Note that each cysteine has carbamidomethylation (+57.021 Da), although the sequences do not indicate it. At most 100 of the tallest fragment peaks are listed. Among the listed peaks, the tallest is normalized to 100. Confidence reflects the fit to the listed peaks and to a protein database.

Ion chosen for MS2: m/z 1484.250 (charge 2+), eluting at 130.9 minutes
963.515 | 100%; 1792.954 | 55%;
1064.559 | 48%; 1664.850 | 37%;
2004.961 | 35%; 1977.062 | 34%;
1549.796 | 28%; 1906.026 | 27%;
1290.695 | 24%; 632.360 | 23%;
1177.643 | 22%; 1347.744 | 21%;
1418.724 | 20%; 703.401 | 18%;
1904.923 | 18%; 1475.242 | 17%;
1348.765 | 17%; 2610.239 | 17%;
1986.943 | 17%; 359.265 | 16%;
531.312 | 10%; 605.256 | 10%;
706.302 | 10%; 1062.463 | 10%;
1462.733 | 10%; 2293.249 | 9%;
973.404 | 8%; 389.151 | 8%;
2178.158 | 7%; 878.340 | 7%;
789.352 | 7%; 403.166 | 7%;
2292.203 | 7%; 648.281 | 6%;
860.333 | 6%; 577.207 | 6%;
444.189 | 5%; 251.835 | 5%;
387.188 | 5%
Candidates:
* AMADMGVDSIAIKDMAGLLTPYATGDLVK: confident
Bond coverage: 16 of 28; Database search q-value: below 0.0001; Observed mass: 2966.485 Da
Matched peaks: y3 at 359.265, internal DSIA at 387.188, b4 at 389.151, internal DMGV at 403.166, y5 at 531.312, b6 at 577.207, internal PYATGD at 605.256, y6 at 632.360, y7 at 703.401, b9-H2O at 860.333, b9 at 878.340, y9 at 963.515, b10-H2O at 973.404, b11 at 1062.463, y10 at 1064.559, y11 at 1177.643, y13 at 1347.744, parent-H2O(2+) at 1475.242, y16 at 1664.850, y17 at 1792.954, y18 at 1906.026, y19 at 1977.062, b20-H2O at 1986.943, b20 at 2004.961, y22 at 2292.203

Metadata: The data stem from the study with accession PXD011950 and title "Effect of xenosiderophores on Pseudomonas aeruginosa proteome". This sample is of Pseudomonas aeruginosa PAO1 origin. Sample conditions: strain: PAO1; material: cell lysate; medium: iron-starvation medium. Proteolysis: trypsin. Instrument of acquisition: Q Exactive.